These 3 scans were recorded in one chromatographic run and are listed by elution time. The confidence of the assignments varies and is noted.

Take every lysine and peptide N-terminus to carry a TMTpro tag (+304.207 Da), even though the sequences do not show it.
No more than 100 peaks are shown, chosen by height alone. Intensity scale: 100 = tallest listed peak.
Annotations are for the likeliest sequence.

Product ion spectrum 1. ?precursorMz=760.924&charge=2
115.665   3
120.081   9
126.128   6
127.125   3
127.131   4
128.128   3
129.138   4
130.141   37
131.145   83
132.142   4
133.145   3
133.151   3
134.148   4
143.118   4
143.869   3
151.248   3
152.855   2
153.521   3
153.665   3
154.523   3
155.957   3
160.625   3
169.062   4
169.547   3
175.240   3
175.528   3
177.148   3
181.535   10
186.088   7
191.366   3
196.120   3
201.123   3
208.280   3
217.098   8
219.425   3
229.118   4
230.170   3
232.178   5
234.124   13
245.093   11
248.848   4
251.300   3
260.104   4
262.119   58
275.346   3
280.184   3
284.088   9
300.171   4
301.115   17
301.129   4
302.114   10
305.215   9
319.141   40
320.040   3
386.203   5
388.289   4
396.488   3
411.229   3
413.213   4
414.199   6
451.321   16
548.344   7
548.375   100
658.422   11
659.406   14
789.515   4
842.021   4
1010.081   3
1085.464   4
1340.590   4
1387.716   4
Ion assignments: nothing assigned
Possible sequences: no peptide assigned

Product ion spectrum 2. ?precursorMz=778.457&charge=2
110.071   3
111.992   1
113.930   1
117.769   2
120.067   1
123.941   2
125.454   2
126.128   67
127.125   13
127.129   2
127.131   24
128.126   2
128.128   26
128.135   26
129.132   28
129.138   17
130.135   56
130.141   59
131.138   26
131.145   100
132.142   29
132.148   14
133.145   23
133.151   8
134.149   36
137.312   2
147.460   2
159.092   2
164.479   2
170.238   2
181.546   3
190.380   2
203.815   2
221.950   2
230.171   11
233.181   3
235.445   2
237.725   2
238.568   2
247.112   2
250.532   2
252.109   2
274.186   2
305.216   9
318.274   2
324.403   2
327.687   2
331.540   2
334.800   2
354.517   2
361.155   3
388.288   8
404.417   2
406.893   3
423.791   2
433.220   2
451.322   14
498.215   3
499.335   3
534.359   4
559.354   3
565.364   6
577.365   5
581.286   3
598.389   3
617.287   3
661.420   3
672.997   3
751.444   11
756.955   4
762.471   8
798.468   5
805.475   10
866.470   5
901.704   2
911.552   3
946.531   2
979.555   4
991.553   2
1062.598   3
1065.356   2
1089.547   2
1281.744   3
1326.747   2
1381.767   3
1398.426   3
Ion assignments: y(1) +K (451.322), y(2) +N (565.364), y(3) +W (751.444), b(5) (805.475), b(6) +W (991.553), imm. W (159.092), whole tag (305.216), tag reporter (126.128), tag reporter (127.125), tag reporter (127.129), tag reporter (127.131), tag reporter (128.126), tag reporter (128.128), tag reporter (128.135), tag reporter (129.132), tag reporter (129.138), tag reporter (130.135), tag reporter (130.141), tag reporter (131.138), tag reporter (131.145), tag reporter (132.142), tag reporter (132.148), tag reporter (133.145), tag reporter (133.151), tag reporter (134.149)
Possible sequences: {"SNSVIWNK": "30%"}

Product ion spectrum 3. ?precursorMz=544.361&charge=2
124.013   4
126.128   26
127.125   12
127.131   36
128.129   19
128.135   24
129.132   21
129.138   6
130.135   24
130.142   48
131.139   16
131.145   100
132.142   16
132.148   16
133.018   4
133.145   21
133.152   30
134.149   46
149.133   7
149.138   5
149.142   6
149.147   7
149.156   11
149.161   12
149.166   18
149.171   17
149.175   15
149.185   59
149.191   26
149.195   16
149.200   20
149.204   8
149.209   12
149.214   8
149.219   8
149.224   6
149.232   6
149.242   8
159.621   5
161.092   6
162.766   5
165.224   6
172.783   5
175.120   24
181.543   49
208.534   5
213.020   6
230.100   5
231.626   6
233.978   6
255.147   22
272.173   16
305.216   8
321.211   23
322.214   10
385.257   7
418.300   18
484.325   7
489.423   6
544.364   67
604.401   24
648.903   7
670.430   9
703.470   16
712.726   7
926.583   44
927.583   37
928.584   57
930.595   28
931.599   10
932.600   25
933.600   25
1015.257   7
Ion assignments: y(1) +R (175.120), y(2) +P (272.173), y(3) +L (385.257), y(4) +V (484.325), y(6) +VS (670.430), b(1) +I (418.300), b(3) +VS (604.401), b(4) +V (703.470), y(2)-NH3 (255.147), prec++ (544.364), whole tag (305.216), tag reporter (126.128), tag reporter (127.125), tag reporter (127.131), tag reporter (128.129), tag reporter (128.135), tag reporter (129.132), tag reporter (129.138), tag reporter (130.135), tag reporter (130.142), tag reporter (131.139), tag reporter (131.145), tag reporter (132.142), tag reporter (132.148), tag reporter (133.145), tag reporter (133.152), tag reporter (134.149)
Possible sequences: {"IVSVLPR": "60%"}

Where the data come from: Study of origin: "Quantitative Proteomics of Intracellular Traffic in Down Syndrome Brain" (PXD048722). Derived from Mus musculus. Recorded for this sample: strain: Ts65Dn x B6C3F1 offspring; material: cerebral cortex synaptic fraction; extract: Triton-insoluble synaptic fraction. Proteins were cut into peptides with trypsin. Note that the instrument was Orbitrap Fusion.